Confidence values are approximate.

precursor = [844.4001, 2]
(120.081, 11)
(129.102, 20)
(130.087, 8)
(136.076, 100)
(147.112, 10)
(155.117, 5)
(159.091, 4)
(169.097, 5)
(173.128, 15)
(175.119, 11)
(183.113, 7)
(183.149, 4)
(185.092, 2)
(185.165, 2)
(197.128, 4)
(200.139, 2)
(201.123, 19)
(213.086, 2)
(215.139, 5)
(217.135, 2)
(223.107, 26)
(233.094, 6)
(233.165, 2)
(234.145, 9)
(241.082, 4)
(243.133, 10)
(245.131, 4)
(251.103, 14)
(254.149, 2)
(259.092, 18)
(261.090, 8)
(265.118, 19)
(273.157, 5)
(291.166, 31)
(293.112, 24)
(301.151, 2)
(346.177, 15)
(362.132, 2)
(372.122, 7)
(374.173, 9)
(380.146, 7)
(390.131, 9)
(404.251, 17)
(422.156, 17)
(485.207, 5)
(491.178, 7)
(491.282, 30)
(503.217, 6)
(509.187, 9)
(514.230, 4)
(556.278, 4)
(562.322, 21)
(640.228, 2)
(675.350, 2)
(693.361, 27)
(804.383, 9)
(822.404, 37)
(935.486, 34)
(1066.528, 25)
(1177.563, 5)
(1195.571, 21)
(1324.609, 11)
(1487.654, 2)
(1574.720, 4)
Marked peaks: 147.112 is y1, 234.145 is y2, 291.166 is y3, 404.251 is y4, 491.282 is y5, 562.322 is y6, 693.361 is y7, 822.404 is y8, 935.486 is y9, 1066.528 is y10, 1195.571 is y11, 1324.609 is y12, 1574.720 is y14, 201.123 is b2, 129.102 is y1-H2O, 130.087 is y1-NH3, 273.157 is y3-H2O, 675.350 is y7-H2O, 1177.563 is y11-H2O, 183.113 is b2-H2O, 346.177 is b3-H2O, 173.128 is a2, 215.139 is int. LE-CO, 217.135 is int. ML-CO, 223.107 is int. SY-CO, 233.094 is int. EM-CO, 241.082 is int. EE-H2O, 243.133 is int. LE, 245.131 is int. ML, 251.103 is int. SY, 259.092 is int. EE, 261.090 is int. EM, 265.118 is int. YE-CO, 293.112 is int. YE, 362.132 is int. SYE-H2O, 372.122 is int. EEM-H2O, 374.173 is int. EML, 380.146 is int. SYE, 390.131 is int. EEM, 422.156 is int. YEE, 503.217 is int. EEML, 509.187 is int. SYEE, 136.076 is imm. Y
Likeliest peptide: ISYEEMLEMASLGSK
Conf.: almost certain
Mods: none | Chemical formula: C72H118N16O26S2 | Precursor error: +0.7 ppm | Cleavages seen: 14 of 14 | Measured neutral mass: 1686.786 Da

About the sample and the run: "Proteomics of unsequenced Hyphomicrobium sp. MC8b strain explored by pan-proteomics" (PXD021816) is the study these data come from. Biological source: Hyphomicrobium sp. MC8b. Cleavage enzyme: trypsin. These spectra were measured on Q Exactive HF.